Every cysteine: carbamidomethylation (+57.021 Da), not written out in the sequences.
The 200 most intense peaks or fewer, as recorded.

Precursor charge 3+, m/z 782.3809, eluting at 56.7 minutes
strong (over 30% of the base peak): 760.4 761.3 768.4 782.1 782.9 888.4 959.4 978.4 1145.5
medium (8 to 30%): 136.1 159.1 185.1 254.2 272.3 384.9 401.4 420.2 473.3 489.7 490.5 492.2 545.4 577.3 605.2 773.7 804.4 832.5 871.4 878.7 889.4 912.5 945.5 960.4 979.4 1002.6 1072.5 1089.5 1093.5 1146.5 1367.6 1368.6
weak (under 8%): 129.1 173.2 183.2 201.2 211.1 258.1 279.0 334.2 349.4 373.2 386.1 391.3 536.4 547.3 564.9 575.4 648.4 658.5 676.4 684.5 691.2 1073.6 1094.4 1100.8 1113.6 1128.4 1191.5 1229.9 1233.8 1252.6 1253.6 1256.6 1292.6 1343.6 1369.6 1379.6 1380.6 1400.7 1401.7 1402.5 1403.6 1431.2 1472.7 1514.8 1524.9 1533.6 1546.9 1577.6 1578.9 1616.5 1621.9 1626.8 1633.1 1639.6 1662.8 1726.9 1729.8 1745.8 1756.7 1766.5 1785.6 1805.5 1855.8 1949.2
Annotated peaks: 768.4 = y7, 384.9 = y7^2, 978.4 = y9 +PL, 489.7 = y9^2, 1093.5 = y10 +D, 1256.6 = y11 +Y, 1343.6 = y12 +S, 1400.7 = y13 +G, 173.2 = b2 +DG, 575.4 = b5 +RFV, 832.5 = b7 +EQ, 945.5 = b8 +L, 473.3 = b8^2, 1002.6 = b9 +G, 1089.5 = b10 +S, 545.4 = b10^2, 1252.6 = b11 +Y, 1367.6 = b12 +D, 684.5 = b12^2, 129.1 = y1-H2O, 258.1 = y2-H2O, 1072.5 = b10-NH3, 536.4 = b10-H2O^2, 676.4 = a6, 804.4 = a7, 136.1 = Y immonium, 979.4 = y9 13C, 1073.6 = b10-NH3 13C, 1094.4 = y10 13C, 1368.6 = b12 13C, 1401.7 = y13 13C
Call: DGRFVEQLGSYDPLPNSHGEK
Probability correct: 0.98
PTMs: none
Formula: C102H153N29O35
Monoisotopic mass: 2344.1084 Da
Precursor error: +5.3 ppm
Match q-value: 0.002
Protein: Small ribosomal subunit protein bS16m (Mrps16, Q9CPX7)
Neutral mass: 2344.121 Da

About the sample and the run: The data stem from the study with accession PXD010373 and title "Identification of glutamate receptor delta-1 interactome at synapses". The sample derives from Mus musculus. Sample details: strain: Swiss; material: brain synaptic membrane fraction; time: postnatal day 15; extract: immunoprecipitation, on-bead tryptic digest. Cleavage enzyme: trypsin. The fragmentation method was HCD, and the measurements were made on Orbitrap Fusion Lumos. Fragment masses are of low resolution, good to about 0.5 m/z.